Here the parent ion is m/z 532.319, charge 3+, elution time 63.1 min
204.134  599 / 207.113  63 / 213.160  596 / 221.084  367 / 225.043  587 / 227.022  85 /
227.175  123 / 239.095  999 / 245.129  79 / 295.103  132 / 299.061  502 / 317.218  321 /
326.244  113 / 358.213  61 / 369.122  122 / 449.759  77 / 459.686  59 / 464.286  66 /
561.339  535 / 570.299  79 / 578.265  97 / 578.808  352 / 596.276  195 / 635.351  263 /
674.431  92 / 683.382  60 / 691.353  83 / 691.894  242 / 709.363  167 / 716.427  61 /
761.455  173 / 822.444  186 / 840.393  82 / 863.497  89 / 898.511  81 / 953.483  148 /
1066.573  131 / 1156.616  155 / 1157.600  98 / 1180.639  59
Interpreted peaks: none made
Proposed sequence: unidentified

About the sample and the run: Organism(s): Homo sapiens. Sample conditions: strain: HEK293T; material: cells; genotype: wild type. The proteins underwent trypsin digestion. Which instrument and fragmentation? Q Exactive and HCD.